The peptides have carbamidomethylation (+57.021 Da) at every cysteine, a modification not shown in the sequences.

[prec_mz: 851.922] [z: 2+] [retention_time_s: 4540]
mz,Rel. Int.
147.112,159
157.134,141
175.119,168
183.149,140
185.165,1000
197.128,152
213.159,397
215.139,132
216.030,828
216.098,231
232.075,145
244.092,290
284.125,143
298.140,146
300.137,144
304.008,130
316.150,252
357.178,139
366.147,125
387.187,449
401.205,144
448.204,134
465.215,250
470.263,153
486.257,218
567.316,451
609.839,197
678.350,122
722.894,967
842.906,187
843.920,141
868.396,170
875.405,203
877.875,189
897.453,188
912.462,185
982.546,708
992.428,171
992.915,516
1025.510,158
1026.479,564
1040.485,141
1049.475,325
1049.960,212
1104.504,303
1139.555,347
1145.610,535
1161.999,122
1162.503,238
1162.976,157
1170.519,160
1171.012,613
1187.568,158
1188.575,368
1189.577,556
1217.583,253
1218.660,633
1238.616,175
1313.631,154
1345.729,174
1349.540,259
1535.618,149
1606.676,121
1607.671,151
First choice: VSMFVLGTGDEPPPEK (prob. 90%)
PTMs: none
Calculated mass: 1701.8284 Da
Explained intensity: 15%
Backbone bonds with an ion: 7 of 15
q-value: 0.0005
Species: Bos taurus
Measured neutral mass: 1701.829 Da
Residues whose order the peaks leave open: V1-F4, G7-T8, G9-E11, P13-E15
Peaks accounted for: 147.11 = y1 | 300.14 = b3-H2O | 465.22 = b4 | 470.26 = y4 | 567.32 = y5 | 678.35 = y6-H2O | 842.91 = precursor-H2O++ | 868.40 = y8 | 1026.48 = y10 | 1139.56 = y11 | 1238.62 = y12

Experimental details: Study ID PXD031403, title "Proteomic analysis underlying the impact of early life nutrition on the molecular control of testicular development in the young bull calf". Organism(s): Bos taurus. The sample: material: testes parenchyma. Proteins were subjected to digestion with trypsin. Fragmentation was carried out by HCD, with Q Exactive as the instrument.